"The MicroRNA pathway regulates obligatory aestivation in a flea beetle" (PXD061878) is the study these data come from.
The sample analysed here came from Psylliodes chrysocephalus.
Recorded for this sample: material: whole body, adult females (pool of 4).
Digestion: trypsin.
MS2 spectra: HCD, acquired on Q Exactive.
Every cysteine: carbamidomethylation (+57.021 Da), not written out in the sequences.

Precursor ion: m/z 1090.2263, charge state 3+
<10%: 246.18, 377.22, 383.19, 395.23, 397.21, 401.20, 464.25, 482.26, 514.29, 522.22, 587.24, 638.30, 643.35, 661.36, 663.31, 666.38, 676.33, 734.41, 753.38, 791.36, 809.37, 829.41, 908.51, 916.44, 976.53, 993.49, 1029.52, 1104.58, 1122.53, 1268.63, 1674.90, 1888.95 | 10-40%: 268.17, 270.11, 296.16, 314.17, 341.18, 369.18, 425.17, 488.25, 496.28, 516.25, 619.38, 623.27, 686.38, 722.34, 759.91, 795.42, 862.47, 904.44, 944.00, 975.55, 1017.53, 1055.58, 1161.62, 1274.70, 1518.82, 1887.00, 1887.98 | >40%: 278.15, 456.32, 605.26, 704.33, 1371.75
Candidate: [Gln->pyro-Glu]-QTDPPTVSIAELFPDGVFPIGEIQDYPLVK, probability 0.99
Mods: cyclisation to pyroglutamate on the N-terminus
Molecular formula: C153H230N32O47
Monoisotopic mass: 3267.6591 Da
Precursor error: -0.6 ppm
Bond coverage: 20 of 29
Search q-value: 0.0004
Protein: Methionine aminopeptidase 2 (PSYICH_LOCUS2544, A0A9P0G9B6)
Location: 101-130
Organism: Psylliodes chrysocephalus
Measured neutral mass: 3267.657 Da
Order taken from the database: Q1-P4, I9-A10, P14-D15, G16-V17, G21-E22, P27-L28, V29-K30
Matched peaks: y2 at 246.18, y4 at 456.32, y5 at 619.38, y6 at 734.41, y7 at 862.47, y8 at 975.55, y10 at 1161.62, y11 at 1274.70, y12 at 1371.75, y12++ at 686.38, y13 at 1518.82, y13++ at 759.91, y15 at 1674.90, y17 at 1887.00, y17++ at 944.00, y18++ at 1017.53, b4 at 425.17, b5 at 522.22, b6 at 623.27, b7 at 722.34, b8 at 809.37, b10 at 993.49, b11 at 1122.53, b6-H2O at 605.26, b7-H2O at 704.33, b8-H2O at 791.36, b9-H2O at 904.44, internal-PIG at 268.17, internal-PDG at 270.11, internal-PPT-H2O at 278.15, internal-PPT at 296.16, internal-IAE at 314.17, internal-PDGV at 369.18, internal-PPTV at 395.23, internal-SIAE at 401.20, internal-PPTVS at 482.26, internal-PDGVF at 516.25